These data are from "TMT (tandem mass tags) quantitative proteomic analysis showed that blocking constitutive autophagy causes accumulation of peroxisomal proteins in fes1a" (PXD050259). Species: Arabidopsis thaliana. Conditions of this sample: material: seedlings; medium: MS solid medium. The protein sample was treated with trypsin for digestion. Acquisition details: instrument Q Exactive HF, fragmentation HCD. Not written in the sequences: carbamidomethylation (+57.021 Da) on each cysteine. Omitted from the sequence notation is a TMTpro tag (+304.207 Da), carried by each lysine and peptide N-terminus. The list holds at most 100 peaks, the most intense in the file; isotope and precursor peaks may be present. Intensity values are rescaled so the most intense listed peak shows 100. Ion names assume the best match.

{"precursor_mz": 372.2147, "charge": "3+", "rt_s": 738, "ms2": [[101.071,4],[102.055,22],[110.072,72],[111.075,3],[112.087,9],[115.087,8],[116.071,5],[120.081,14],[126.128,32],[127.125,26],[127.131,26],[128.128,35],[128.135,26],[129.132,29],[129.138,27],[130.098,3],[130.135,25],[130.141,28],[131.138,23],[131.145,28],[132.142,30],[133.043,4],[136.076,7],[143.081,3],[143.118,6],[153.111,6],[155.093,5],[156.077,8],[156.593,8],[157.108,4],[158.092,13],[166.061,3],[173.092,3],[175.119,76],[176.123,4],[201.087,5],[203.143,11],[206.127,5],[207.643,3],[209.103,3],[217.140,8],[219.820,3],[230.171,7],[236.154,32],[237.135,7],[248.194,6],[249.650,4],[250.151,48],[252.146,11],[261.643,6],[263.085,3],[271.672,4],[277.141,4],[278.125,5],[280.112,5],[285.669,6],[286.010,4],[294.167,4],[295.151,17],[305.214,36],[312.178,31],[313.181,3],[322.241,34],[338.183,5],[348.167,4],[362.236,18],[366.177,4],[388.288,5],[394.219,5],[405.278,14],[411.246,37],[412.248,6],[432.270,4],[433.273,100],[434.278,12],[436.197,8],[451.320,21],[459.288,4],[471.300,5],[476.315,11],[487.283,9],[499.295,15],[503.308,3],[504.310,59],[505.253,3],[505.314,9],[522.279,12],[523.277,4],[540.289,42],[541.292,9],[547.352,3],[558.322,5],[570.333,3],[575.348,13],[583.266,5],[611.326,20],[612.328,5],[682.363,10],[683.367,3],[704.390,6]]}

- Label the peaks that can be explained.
  * 175.119 = y1 +R
* 312.178 = y2 +H
* 156.593 = y2++
* 411.246 = y3 +V
* 206.127 = y3++
* 540.289 = y4 +E
* 611.326 = y5 +A
* 682.363 = y6 +A
* 433.273 = b1 +Q
* 504.310 = b2 +A
* 575.348 = b3 +A
* 704.390 = b4 +E
* 157.108 = y1-H2O
* 158.092 = y1-NH3
* 294.167 = y2-H2O
* 295.151 = y2-NH3
* 394.219 = y3-NH3
* 522.279 = y4-H2O
* 261.643 = y4-H2O++
* 487.283 = b2-NH3
* 558.322 = b3-NH3
* 405.278 = a1
* 476.315 = a2
* 547.352 = a3
* 115.087 = internal AA-CO
* 143.081 = internal AA
* 173.092 = internal AE-CO
* 201.087 = internal AE
* 237.135 = internal VH
* 348.167 = internal EVH-H2O
* 366.177 = internal EVH
* 101.071 = Imm-Q
* 102.055 = Imm-E
* 110.072 = Imm-H
* 112.087 = Imm-R-NH3
* 305.214 = intact tag
* 126.128 = reporter ion
* 127.125 = reporter ion
* 127.131 = reporter ion
* 128.128 = reporter ion
* 128.135 = reporter ion
* 129.132 = reporter ion
* 129.138 = reporter ion
* 130.135 = reporter ion
* 130.141 = reporter ion
* 131.138 = reporter ion
* 131.145 = reporter ion
* 132.142 = reporter ion
* 111.075 = Imm-H 13C
* 176.123 = y1 13C
* 313.181 = y2 13C
* 412.248 = y3 13C
* 434.278 = b1 13C
* 505.314 = b2 13C
* 523.277 = y4-H2O 13C
* 541.292 = y4 13C
* 612.328 = y5 13C
* 683.367 = y6 13C

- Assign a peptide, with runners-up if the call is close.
  QAAEVHR
How sure: 99%
Runners-up: none found

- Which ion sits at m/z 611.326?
  Ion y5 is the peak at m/z 611.326: the last 5 residues (AEVHR), charge 1+.

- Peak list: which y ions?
  y1, y2, y3, y4, y5 and y6.

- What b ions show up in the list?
  b1, b2, b3 and b4.

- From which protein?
  Methionine aminopeptidase 2A (MAP2A, Q9FV49), residues 134 to 140; it is shared, with other genes numbering 2.